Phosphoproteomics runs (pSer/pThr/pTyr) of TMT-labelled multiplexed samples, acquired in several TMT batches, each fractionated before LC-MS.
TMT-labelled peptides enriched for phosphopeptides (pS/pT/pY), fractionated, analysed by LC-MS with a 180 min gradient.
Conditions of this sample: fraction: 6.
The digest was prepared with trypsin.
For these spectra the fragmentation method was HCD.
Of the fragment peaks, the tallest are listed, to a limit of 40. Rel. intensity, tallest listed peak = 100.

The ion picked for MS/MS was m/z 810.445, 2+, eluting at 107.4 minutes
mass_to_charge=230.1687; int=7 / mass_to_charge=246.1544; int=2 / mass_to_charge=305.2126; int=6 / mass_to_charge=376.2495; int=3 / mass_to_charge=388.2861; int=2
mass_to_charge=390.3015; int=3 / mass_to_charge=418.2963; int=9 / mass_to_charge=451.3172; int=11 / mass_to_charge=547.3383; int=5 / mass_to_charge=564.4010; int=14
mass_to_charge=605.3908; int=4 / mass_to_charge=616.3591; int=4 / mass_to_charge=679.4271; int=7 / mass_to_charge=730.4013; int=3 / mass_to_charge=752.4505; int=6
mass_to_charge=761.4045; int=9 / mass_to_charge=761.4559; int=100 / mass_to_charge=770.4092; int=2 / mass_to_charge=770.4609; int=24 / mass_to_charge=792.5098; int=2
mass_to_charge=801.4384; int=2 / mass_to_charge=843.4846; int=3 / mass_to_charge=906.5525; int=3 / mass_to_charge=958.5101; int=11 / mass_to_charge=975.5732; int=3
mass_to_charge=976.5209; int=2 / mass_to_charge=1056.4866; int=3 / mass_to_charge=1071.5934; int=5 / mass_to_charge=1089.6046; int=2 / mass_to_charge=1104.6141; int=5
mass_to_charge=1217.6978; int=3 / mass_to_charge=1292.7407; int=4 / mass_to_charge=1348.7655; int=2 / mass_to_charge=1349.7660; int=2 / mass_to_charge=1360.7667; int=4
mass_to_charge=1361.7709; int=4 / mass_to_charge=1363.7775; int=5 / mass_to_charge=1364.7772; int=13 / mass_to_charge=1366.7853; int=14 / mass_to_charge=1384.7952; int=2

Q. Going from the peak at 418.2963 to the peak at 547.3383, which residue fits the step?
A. Observed difference: 129.0420. Matching residue: glutamate (E). Residue mass: 129.0426.

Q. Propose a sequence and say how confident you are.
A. [TMTpro]-LES[Phospho]NIDLK[TMTpro], 99%

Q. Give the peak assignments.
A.
305.2126	whole tag
390.3015	a1
418.2963	b1
451.3172	y1
547.3383	b2
564.4010	y2
616.3591	b3-H3PO4
679.4271	y3
730.4013	b4-H3PO4
761.4559	precursor-H3PO4^2+
792.5098	y4
801.4384	precursor-H2O^2+
843.4846	b5-H3PO4
906.5525	y5
958.5101	b6-H3PO4
975.5732	y6-H3PO4
1056.4866	b6
1071.5934	b7-H3PO4
1104.6141	y7-H3PO4

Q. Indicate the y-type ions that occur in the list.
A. y1, y2, y3, y4 and y5.

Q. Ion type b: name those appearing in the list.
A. b1, b2 and b6.

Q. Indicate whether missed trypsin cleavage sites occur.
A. Missed sites: 0.

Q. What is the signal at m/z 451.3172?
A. The ion observed at m/z 451.3172 is y1. It represents the last residue (K), charge 1+.